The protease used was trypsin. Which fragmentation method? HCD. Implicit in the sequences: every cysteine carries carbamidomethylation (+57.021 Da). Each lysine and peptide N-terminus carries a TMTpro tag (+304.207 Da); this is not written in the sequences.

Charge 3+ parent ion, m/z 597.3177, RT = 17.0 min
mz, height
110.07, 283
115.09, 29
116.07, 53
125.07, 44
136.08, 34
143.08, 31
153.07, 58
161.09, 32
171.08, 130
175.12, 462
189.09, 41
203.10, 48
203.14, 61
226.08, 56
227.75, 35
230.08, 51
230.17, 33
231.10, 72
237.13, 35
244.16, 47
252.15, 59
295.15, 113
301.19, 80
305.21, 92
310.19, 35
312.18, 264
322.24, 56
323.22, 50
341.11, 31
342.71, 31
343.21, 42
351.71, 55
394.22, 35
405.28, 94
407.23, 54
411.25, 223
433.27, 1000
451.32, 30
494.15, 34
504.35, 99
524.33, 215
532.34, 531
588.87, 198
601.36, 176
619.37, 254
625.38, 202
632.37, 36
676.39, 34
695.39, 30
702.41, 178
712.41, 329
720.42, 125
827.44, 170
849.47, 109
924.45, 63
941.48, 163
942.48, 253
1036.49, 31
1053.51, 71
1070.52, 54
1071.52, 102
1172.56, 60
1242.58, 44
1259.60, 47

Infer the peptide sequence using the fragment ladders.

Precursor (3+) at m/z 597.3177: neutral mass 1788.931 Da.

y ions, from the C-terminus, starting at water plus a proton (19.018):
y1 175.12: +156.10 = R
y2 312.18: +137.06 = H
y3 411.25: +99.07 = V
y4 524.33: +113.08 = L/I
y5 625.38: +101.05 = T
y6 712.41: +87.03 = S
y7 827.44: +115.03 = D
y8 941.48: +114.04 = N
y9 1070.52: +129.04 = E
Taking the last y ion from MH+ leaves 719.42 = an unassigned stretch

The b series goes from the N-terminus, and its starting value is a proton (1.007):
b1 433.27: +432.26 = Q with the terminal +304.21
b2 532.34: +99.07 = V
b3 619.37: +87.03 = S
b4 720.42: +101.05 = T
b5 849.47: +129.05 = E

Peptide: QVSTENDSTLVHR | calculated mass: 1788.929 Da. The steps do not tell L from I, so the letters chosen there are not shown by the ladders.

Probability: 99%
Peak labels:
y(1) 175.12
y(2) 312.18
y(3) 411.25
y(4) 524.33
y(5) 625.38
y(6) 712.41
y(7) 827.44
y(8) 941.48
y(9) 1070.52
b(1) 433.27
b(2) 532.34
b(3) 619.37
b(4) 720.42
b(5) 849.47
y(2)-NH3 295.15
y(3)-NH3 394.22
y(8)-NH3 924.45
b(3)-H2O 601.36
b(4)-H2O 702.41
a(1) 405.28
a(2) 504.35
internal-ST-CO 161.09
internal-ST-H2O 171.08
internal-ST 189.09
internal-TE-CO 203.10
internal-ND 230.08
internal-TE 231.10
internal-VH 237.13
immonium H 110.07
cleaved tag 305.21